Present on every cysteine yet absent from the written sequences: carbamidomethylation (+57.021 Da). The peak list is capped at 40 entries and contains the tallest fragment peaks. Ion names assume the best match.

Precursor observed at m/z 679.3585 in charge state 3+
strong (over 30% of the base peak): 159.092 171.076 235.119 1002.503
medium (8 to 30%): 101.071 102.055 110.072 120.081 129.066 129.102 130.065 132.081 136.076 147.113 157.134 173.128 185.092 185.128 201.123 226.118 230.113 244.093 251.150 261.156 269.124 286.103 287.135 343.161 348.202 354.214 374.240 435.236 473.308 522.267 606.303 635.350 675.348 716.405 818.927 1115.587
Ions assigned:
- y9, 1002.503
- b4-H2O, 269.124
- E immonium, 102.055
- H immonium, 110.072
- y10, 1115.587
- a2, 101.071
- y12(2+), 675.348
- b4, 287.135
- b2, 129.066
- y15(2+), 818.927
- internal-PHL, 348.202
- b3, 230.113
- y5, 606.303
- internal-LSPH, 435.236
Rank 1: GATGISLSPHLPGELAICSR
Probability correct: 90%
Mods: only the fixed ones
Elemental formula: C87H146N26O28S
Theoretical neutral mass: 2035.0521 Da
Explained intensity: 34%
Bond coverage: 8 of 19
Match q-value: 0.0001
Source protein: TATA box-binding protein-associated factor RNA polymerase I subunit C (TAF1C, Q15572)
Position in protein: 338-357
Species: Homo sapiens
Neutral mass: 2035.054 Da

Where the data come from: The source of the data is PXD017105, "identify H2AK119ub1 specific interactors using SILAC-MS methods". Taxon: Homo sapiens. The sample: strain: HEK293T; material: nuclear extract pull-down; extract: mononucleosome pull-down, in-gel digest; bait: H2AK119ub1 mononucleosome and unmodified H2A mononucleosome mixed. The protease here was trypsin. Measured on Q Exactive (HCD).